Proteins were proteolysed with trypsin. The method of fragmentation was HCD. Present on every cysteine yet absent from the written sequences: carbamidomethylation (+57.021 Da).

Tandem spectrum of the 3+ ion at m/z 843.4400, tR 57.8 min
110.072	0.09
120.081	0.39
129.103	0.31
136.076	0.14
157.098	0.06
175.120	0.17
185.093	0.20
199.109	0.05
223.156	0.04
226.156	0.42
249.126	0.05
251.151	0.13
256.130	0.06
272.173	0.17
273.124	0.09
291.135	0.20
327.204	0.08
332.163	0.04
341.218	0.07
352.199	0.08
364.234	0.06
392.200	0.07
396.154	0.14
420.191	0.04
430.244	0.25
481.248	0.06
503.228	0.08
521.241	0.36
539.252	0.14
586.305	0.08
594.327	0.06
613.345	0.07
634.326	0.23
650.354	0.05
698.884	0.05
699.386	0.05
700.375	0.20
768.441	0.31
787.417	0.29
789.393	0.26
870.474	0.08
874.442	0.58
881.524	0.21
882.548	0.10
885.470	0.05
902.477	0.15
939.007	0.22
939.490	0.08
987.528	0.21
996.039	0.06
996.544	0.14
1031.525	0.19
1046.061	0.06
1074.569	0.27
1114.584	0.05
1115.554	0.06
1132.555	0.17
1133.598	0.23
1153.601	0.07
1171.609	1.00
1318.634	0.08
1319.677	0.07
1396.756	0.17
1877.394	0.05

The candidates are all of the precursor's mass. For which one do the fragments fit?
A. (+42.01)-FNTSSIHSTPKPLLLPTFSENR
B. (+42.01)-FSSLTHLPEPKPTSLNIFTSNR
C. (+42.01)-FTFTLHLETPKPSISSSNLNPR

C fits best. How many b and y ions does each candidate match? 2 for A, 1 for B and 22 for C.

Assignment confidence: fairly high, 90%
Identified fragments: imm. H (110.072), imm. F (120.081), PS-CO internal (157.098), y1 (175.120), PS internal (185.093), TP internal (199.109), LH-CO internal (223.156), PK internal (226.156), TF internal (249.126), LH internal (251.151), y2 (272.173), b2-H2O (273.124), b2 (291.135), TPK internal (327.204), TLH internal (352.199), LHL internal (364.234), b3-H2O (420.191), b4-H2O (521.241), b4 (539.252), y11++ (586.305), y5 (613.345), b5-H2O (634.326), y12++ (650.354), y13++ (698.884), y13++ isotope (699.386), y6 (700.375), y7 (787.417), b6 (789.393), y16++ (870.474), y8 (874.442), b7 (902.477), y17++ (939.007), y9 (987.528), b8 (1031.525), y19++ (1046.061), y10 (1074.569), b9 (1132.555), y11-H2O (1153.601), y11 (1171.609), y13 (1396.756)